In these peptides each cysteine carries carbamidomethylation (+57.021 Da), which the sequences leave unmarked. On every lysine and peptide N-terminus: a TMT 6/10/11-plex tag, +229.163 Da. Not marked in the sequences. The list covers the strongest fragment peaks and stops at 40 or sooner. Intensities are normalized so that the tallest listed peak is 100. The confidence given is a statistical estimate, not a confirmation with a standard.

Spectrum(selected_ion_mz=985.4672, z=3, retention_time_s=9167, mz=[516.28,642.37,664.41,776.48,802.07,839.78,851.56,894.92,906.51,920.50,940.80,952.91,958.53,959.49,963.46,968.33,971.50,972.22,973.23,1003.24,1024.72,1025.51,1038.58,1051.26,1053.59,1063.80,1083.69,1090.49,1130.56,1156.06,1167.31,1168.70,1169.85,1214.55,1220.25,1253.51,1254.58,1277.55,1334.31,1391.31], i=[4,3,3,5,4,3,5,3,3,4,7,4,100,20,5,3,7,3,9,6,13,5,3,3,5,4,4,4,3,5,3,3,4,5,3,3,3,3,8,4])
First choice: ESFANAGFTSFDVVSQMMMEDILR
Confidence in the match: 90%
Modifications: only the fixed ones
Molecular formula: C126[13C]4H201N30[15N]O41S3
Theoretical neutral mass: 2953.3863 Da
Intensity explained: 54%
Organism: Homo sapiens
Residues the ladder does not order: E1-A4, N5-G7, F8-V13, S15-Q16, M19-E20, D21-I22, L23-R24
Peak assignments: 516.28 [y4], 776.48 [y6], 1038.58 [y8], 1253.51 [y10], 664.41 [b4], 906.51 [b7], 802.07 [b13++], 851.56 [b14++], 958.53 [b16++], 1024.72 [b17++], 1220.25 [b20++], 1334.31 [b22++], 1254.58 [y10 M+1]

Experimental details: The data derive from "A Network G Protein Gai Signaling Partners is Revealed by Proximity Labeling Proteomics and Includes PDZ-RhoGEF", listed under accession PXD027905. This one is from Homo sapiens. Enzyme: trypsin. MS instrument: Orbitrap Fusion | fragmentation: CID. MS2 resolution: low (0.5 m/z tolerance).